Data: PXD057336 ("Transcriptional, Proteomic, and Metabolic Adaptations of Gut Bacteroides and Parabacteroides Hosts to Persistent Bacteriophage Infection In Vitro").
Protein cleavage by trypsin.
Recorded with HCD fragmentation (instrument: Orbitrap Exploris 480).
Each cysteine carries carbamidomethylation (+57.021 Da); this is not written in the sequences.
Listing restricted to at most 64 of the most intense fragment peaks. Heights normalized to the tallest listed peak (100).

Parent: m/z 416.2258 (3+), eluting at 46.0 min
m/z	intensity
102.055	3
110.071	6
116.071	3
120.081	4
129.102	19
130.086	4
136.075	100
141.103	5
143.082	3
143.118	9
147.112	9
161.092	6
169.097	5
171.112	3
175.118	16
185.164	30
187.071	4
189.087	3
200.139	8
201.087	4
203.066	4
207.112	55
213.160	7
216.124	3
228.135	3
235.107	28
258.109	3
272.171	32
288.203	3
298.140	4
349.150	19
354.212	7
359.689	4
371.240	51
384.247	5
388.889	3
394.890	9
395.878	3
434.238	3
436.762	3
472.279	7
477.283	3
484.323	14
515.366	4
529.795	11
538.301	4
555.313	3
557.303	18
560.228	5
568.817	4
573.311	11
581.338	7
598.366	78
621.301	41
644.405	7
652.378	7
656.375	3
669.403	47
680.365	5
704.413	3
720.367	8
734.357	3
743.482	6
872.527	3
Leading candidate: TSDAEVEKVLR, good
Formula: C52H91N15O20 | Precursor mass error: -0.7 ppm | Share of listed intensity explained: 10% | Bonds covered: 9 of 10 | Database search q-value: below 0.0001 | Observed mass: 1245.656 Da
Marked peaks: 102.055 (imm E) | 161.092 (a2) | 175.118 (y1) | 189.087 (b2) | 288.203 (y2) | 436.762 (y7++) | 472.279 (y8++) | 515.366 (y4) | 529.795 (y9++) | 573.311 (y10++) | 644.405 (y5) | 743.482 (y6) | 872.527 (y7)
Another precursor seems to contribute: YANIPVR, 2+, precursor 416.74. Ions: 235.107 (b2) | 349.150 (b3) | 371.240 (y3) | 484.323 (y4) | 598.366 (y5) | 669.403 (y6)